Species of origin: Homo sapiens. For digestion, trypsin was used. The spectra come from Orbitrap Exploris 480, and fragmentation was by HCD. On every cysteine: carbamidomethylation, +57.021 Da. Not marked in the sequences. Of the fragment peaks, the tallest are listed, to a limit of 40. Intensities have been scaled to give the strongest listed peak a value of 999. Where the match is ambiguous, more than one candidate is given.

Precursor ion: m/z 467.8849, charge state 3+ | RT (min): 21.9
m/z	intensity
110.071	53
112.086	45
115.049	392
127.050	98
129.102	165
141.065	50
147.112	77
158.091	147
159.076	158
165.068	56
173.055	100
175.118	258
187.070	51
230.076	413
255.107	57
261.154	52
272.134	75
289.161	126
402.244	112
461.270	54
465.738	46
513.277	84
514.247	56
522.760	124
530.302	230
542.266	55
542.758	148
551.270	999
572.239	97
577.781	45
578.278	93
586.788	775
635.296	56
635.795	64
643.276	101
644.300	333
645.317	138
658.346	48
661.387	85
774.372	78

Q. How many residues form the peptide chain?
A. It contains 13 residues.

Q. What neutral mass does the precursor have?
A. From (m/z − 1.00728) × 3 we get 1400.633 Da.

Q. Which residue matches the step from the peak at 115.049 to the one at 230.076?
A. The gap amounts to 115.027; the matching residue is aspartate (D) at residue mass 115.027.

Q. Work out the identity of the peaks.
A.
551.270 y9++
586.788 y10++
230.076 b3
115.049 b2
644.300 y11++
175.118 y1
530.302 y4
159.076 DA-CO internal
542.758 y9-NH3++
158.091 y1-NH3
289.161 y2
522.760 y8++
402.244 y3
173.055 GD internal
578.278 y10-NH3++
513.277 y4-NH3
774.372 y6
272.134 y2-NH3
635.795 y11-H2O++ isotope
514.247 y8-NH3++
635.296 y11-H2O++
542.266 y9-H2O++
187.070 DA internal
465.738 y7++
112.086 imm. R-NH3
577.781 y10-H2O++

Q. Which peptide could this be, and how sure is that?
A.
- GGDAGNREDQINR (prob. 99%)